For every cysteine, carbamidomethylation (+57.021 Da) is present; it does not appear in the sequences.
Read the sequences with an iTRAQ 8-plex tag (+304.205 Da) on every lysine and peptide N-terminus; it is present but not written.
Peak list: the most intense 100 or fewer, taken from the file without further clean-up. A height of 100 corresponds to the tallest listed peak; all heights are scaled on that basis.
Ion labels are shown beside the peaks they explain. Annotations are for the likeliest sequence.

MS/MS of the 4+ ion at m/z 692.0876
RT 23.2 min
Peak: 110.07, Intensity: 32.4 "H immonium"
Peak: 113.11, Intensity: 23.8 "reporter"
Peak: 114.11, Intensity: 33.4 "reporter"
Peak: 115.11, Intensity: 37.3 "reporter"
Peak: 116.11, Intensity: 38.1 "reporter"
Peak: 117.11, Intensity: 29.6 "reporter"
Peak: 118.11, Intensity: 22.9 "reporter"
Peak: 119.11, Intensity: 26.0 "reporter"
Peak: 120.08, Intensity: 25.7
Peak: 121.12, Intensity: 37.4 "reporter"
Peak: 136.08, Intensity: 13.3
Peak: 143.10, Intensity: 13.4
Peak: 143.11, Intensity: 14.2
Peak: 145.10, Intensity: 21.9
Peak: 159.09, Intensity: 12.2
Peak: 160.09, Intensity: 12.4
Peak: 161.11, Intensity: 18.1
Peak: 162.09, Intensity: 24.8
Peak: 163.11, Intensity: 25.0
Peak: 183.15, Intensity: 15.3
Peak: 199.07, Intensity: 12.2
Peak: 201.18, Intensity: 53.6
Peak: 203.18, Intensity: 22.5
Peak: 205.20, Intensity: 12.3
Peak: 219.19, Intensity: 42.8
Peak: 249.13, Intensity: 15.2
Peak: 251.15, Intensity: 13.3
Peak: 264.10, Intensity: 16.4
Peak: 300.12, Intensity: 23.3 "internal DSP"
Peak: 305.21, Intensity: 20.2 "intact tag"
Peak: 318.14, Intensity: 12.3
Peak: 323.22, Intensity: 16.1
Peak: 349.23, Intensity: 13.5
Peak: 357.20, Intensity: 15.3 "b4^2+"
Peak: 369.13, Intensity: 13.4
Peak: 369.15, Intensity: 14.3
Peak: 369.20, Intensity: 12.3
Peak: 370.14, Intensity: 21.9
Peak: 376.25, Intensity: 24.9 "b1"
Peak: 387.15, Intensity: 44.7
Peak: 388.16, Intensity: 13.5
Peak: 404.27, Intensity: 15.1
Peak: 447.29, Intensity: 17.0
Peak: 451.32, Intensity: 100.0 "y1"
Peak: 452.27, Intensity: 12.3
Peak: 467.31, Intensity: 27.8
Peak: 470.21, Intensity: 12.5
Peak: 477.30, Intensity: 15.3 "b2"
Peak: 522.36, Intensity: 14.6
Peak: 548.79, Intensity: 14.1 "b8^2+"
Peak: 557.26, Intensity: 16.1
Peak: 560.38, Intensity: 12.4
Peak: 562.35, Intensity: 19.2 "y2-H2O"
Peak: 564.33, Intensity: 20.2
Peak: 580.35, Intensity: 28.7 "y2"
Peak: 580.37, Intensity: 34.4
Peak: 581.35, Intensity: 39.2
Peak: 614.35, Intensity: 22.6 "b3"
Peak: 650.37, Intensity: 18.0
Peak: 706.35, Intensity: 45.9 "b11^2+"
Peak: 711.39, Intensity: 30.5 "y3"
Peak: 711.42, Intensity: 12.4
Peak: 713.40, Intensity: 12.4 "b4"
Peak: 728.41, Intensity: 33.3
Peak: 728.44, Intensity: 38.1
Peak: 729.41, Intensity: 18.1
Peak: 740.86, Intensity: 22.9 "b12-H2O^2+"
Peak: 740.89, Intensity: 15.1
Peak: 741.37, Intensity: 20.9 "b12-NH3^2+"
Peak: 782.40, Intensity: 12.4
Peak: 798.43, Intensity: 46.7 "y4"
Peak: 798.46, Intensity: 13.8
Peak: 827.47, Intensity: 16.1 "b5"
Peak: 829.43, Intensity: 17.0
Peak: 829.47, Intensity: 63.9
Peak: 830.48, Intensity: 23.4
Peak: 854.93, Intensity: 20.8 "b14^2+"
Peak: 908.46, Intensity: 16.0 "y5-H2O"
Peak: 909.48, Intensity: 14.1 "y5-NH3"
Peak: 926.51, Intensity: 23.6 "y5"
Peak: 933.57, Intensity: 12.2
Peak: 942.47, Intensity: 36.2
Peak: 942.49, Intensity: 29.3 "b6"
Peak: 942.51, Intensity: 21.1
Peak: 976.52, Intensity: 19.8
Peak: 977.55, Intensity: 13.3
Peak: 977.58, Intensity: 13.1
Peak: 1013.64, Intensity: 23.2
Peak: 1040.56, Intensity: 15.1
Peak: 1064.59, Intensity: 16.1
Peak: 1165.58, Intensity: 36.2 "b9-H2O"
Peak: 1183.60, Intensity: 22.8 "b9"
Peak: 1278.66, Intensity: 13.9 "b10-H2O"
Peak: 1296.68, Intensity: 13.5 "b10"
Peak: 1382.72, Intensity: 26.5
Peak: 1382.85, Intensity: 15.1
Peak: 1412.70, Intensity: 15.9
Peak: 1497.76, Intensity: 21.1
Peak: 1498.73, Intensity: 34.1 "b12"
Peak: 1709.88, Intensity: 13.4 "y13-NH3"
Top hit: ATHVNDPGSIDSPLMQSMEK, 0.99
Modifications: only the fixed ones
Elemental formula: C103[13C]14H193N31[15N]2O39S2
Calculated mass: 2764.3985 Da
Share of listed intensity explained: 44%
Bond coverage: 17 of 19
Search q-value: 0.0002
Order not shown by the fragments: P7-G8, P13-L14

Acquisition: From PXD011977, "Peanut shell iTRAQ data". Sample source (organism): Arachis hypogaea. Sample conditions: run type: fraction series; material: shell; extract: high-pH reversed-phase peptide fraction; itraq channels: mixed treatment conditions. The proteins were cleaved with trypsin. Measured on TripleTOF 5600.